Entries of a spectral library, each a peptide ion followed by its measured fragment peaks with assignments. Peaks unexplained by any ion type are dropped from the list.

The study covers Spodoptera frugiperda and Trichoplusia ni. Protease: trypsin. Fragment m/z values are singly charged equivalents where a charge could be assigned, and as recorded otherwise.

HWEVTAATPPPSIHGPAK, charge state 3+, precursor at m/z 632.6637
(129.103; 5) [y(1)-H2O+]; (296.152; 3) [a(2)+];
(324.147; 13) [b(2)+]; (372.225; 5) [y(4)+];
(403.731; 4) [y(8)++]; (439.708; 4) [b(8)-H2O++];
(453.193; 3) [b(3)+]; (509.286; 4) [y(5)+];
(552.255; 4) [b(4)+]; (653.308; 3) [b(5)+];
(706.340; 5) [b(6)-H2O+]; (709.404; 3) [y(7)+];
(724.345; 21) [b(6)+]; (795.384; 21) [b(7)+];
(806.460; 46) [y(8)+]; (878.414; 20) [b(8)-H2O+];
(896.429; 15) [b(8)+]; (903.505; 100) [y(9)+];
(1000.557; 56) [y(10)+]
Conf.: very strong

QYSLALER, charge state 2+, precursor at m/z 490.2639
(136.076; 18) [imm Y]; (173.128; 10) [int SL-CO];
(175.119; 22) [y(1)+]; (201.124; 4) [int SL];
(264.135; 21) [a(2)+]; (274.119; 5) [b(2)-H2O+];
(275.103; 3) [b(2)-NH3+]; (304.162; 10) [y(2)+];
(362.135; 5) [b(3)-NH3+]; (417.245; 25) [y(3)+];
(474.233; 4) [b(4)-H2O+]; (488.285; 80) [y(4)+];
(601.366; 22) [y(5)+]; (688.400; 100) [y(6)+];
(833.454; 3) [y(7)-H2O+]; (851.465; 17) [y(7)+]
Conf.: very strong

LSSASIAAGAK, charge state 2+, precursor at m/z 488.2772
(129.102; 7) [y(1)-H2O+]; (147.112; 6) [y(1)+];
(173.129; 39) [a(2)+]; (183.113; 7) [b(2)-H2O+];
(201.123; 23) [b(2)+]; (270.146; 9) [b(3)-H2O+];
(275.172; 9) [y(3)+]; (346.208; 9) [y(4)+];
(379.213; 22) [y(9)-H2O++]; (417.243; 29) [y(5)+];
(530.331; 7) [y(6)+]; (617.358; 38) [y(7)+];
(688.402; 23) [y(8)+]; (775.430; 100) [y(9)+];
(844.445; 7) [y(10)-H2O+]; (862.466; 80) [y(10)+]
Conf.: very strong

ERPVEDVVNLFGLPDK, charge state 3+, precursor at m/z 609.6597
(120.081; 6) [imm F]; (129.102; 2) [y(1)-H2O+];
(147.113; 4) [y(1)+]; (200.139; 6) [int NL-CO];
(213.087; 5) [int PD]; (214.119; 6) [int VN];
(228.134; 4) [int NL]; (262.138; 6) [y(2)+];
(269.124; 2) [b(2)-NH3+]; (286.152; 2) [b(2)+];
(318.184; 2) [int LFG]; (341.182; 5) [y(3)-H2O+];
(359.193; 65) [y(3)+]; (375.205; 2) [int NLF];
(413.210; 3) [b(7)++]; (432.225; 3) [int NLFG];
(464.262; 3) [b(4)-H2O+]; (472.279; 4) [y(4)+];
(482.273; 3) [b(4)+]; (529.300; 25) [y(5)+];
(611.316; 4) [b(5)+]; (676.368; 43) [y(6)+];
(708.331; 5) [b(6)-H2O+]; (726.343; 100) [b(6)+];
(789.453; 13) [y(7)+]; (797.419; 2) [a(7)+];
(825.411; 78) [b(7)+]; (886.472; 7) [y(8)-NH3+];
(896.484; 5) [a(8)+]; (903.491; 37) [y(8)+];
(924.478; 28) [b(8)+]; (985.540; 4) [y(9)-NH3+];
(1002.564; 8) [y(9)+]; (1038.525; 42) [b(9)+];
(1151.607; 9) [b(10)+]
Conf.: very strong